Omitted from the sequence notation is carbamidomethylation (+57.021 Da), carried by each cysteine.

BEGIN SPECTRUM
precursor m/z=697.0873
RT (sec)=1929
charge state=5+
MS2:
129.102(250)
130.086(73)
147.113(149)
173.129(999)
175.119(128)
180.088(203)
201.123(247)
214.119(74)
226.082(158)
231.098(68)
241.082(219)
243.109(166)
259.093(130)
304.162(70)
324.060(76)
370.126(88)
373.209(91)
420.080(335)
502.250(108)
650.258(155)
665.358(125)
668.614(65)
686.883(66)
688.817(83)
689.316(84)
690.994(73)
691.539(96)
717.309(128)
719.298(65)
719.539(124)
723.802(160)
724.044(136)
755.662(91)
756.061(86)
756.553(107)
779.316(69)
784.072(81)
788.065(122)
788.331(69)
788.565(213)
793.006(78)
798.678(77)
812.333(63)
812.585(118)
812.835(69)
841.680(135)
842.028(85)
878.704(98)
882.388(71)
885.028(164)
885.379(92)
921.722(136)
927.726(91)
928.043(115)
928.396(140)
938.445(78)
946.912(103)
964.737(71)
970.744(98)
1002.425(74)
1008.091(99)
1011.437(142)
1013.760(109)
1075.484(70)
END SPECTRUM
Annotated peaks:
a_2: 173.129
y_1: 175.119
b_2: 201.123
y_2: 304.162
y_5++: 373.209
y_7++: 502.250
y_10++: 688.817
y_10++ 13C: 689.316
y_16+++: 717.309
y_17+++: 755.662
y_18+++: 798.678
b_7-H2O: 812.333
y_19+++: 841.680
What it could be:
* SLNQEEEEEEDKEEEEEEEDEERREER	highly likely
Modifications: none
Share of listed intensity explained: 28%
Species: Homo sapiens
Observed mass: 3480.400 Da
Order not fixed by the main ion series: S1-L2, N3-E8, K12-E17, E18-D20, R23-E25

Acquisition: Biological source: Homo sapiens. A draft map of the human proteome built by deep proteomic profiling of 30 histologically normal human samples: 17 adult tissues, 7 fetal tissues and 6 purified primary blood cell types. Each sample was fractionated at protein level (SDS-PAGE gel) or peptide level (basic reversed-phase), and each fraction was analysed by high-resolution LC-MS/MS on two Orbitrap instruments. Sample conditions: clinical group: histologically normal; time: fetal; material: gut; extract: basic reversed-phase peptide fractionation; method: basic reversed-phase fractionation, LTQ Orbitrap Elite; fraction: 02. Peptide fragmentation: HCD.